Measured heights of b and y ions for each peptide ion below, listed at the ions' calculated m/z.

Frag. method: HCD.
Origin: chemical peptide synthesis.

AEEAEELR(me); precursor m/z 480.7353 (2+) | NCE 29
<peaks>
760.38[100%] y6
201.09[72%] b2
631.34[58%] y5
560.30[33%] y4
302.22[24%] y2
431.26[22%] y3
189.13[17%] y1
330.13[13%] b3
316.17[3%] y5²⁺
889.43[3%] y7
401.17[2%] b4
</peaks>

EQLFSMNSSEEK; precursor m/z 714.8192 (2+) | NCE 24
<peaks>
911.38[100%] y8
1058.45[70%] y9
1171.53[44%] y10
258.11[35%] b2
824.35[28%] y7
693.30[24%] y6
371.19[19%] b3
579.26[9%] y5
586.27[9%] y10²⁺
529.73[8%] y9²⁺
492.23[6%] y4
276.16[5%] y2
518.26[5%] b4
147.11[3%] y1
405.20[2%] y3
605.29[2%] b5
650.30[2%] y11²⁺
736.33[1%] b6
</peaks>

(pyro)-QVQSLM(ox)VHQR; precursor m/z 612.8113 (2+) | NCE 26
<peaks>
686.34[100%] y5
440.24[82%] y3
539.30[77%] y4
303.18[65%] y2
886.46[55%] y7
339.17[54%] b3
426.20[42%] b4
507.76[39%] y8²⁺
443.73[37%] y7²⁺
922.45[32%] b8
799.42[31%] y6
175.12[24%] y1
1050.50[24%] b9
400.22[13%] y6²⁺
211.11[10%] b2
557.30[4%] y9²⁺
785.39[4%] b7
343.67[3%] y5²⁺
1014.51[3%] y8
</peaks>

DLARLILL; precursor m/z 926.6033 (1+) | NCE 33
<peaks>
811.58[100%] y7
456.26[37%] b4
795.51[22%] b7
229.12[20%] b2
682.42[18%] b6
698.49[16%] y6
300.16[10%] b3
569.34[10%] b5
245.19[3%] y2
</peaks>

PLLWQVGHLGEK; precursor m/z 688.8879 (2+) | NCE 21
<peaks>
583.82[100%] y10²⁺
640.34[73%] y6
1053.55[72%] y9
867.47[56%] y8
324.23[48%] b3
211.14[43%] b2
1166.63[40%] y10
739.41[37%] y7
737.43[32%] b6
510.31[28%] b4
638.37[26%] b5
333.18[22%] y3
615.84[21%] b11²⁺
1044.60[12%] b9
931.51[11%] b8
1230.66[10%] b11
147.11[9%] y1
</peaks>